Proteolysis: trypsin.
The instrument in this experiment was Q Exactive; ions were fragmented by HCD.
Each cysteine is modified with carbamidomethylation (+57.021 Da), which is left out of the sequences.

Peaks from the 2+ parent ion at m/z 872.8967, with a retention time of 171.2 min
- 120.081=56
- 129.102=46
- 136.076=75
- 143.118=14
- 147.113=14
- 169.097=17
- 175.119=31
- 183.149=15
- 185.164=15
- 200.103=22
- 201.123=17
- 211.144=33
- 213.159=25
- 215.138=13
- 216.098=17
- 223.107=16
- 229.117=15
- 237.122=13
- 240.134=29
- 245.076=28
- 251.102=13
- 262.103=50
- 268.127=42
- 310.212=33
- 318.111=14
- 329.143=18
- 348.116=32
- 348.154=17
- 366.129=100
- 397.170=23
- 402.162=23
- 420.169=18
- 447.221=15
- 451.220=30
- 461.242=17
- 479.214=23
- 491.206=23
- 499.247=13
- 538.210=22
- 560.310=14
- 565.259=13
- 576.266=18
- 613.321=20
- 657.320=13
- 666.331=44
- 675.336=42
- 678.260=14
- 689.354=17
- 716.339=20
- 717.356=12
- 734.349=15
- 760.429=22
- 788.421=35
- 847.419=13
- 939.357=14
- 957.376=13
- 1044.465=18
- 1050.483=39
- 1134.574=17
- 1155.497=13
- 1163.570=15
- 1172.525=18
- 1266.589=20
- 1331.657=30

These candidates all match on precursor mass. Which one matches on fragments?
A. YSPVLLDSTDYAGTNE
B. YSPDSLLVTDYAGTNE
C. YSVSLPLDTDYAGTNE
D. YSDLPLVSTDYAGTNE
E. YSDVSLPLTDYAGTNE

D, i.e. YSDLPLVSTDYAGTNE.

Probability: 99%
Interpreted peaks:
m/z 262.103: y2+
m/z 420.169: y4+
m/z 491.206: y5+
m/z 957.376: y9+
m/z 1266.589: y12+
m/z 251.102: b2+
m/z 366.129: b3+
m/z 479.214: b4+
m/z 576.266: b5+
m/z 689.354: b6+
m/z 788.421: b7+
m/z 245.076: y2-NH3+
m/z 402.162: y4-H2O+
m/z 939.357: y9-H2O+
m/z 348.116: b3-H2O+
m/z 223.107: a2+
m/z 451.220: a4+
m/z 310.212: int PLV
m/z 613.321: int PLVSTD
m/z 136.076: Y immonium